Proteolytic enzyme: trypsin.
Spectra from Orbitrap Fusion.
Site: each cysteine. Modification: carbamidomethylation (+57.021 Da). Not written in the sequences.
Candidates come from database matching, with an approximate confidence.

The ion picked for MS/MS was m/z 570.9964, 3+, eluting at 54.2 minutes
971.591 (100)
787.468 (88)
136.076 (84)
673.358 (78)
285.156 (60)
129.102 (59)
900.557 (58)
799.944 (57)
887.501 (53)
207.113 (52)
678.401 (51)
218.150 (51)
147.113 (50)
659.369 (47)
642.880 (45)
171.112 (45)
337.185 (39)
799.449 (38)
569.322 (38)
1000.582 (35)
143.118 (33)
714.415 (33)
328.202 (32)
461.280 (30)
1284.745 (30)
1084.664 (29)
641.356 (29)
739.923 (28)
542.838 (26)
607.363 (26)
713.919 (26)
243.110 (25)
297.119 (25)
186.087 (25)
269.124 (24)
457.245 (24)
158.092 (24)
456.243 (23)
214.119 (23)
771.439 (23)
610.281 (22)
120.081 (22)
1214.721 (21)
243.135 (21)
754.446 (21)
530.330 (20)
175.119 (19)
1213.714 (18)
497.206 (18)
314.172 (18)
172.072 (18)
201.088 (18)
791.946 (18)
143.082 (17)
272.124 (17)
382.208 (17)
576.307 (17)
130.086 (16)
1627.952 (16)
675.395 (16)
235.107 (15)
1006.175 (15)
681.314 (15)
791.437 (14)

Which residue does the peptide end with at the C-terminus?
Lysine (K).

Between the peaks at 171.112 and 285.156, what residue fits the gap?
The gap comes to 114.044. The residue that fits is asparagine (N), residue mass 114.043.

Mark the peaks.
{"129.102": "y1-H2O", "130.086": "y1-NH3", "143.082": "int AA", "143.118": "a2", "147.113": "y1", "158.092": "int NA-CO", "171.112": "b2", "172.072": "int GN", "186.087": "int NA", "201.088": "int AE", "214.119": "int AAA", "218.150": "y2", "243.110": "int GNA", "243.135": "int EL", "272.124": "int AAE", "285.156": "b3", "314.172": "int AEL", "530.330": "y5", "542.838": "y10++", "607.363": "y11++", "610.281": "b7-NH3", "641.356": "y6-H2O", "642.880": "y12++", "659.369": "y6", "678.401": "y13++", "713.919": "y14++", "714.415": "y14++ isotope", "787.468": "y7", "799.449": "y16++", "799.944": "y16++ isotope", "900.557": "y8", "971.591": "y9", "1084.664": "y10", "1213.714": "y11", "1214.721": "y11 isotope", "1284.745": "y12"}

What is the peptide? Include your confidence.
LGNAAAELAIKEQALAK (99%)
Another precursor seems to contribute: YAEIVHLTLPDGTKR (3+), giving y1 175.119, b2 235.107, y4 461.280, b5 576.307, y6 673.358, y8 887.501, y9 1000.582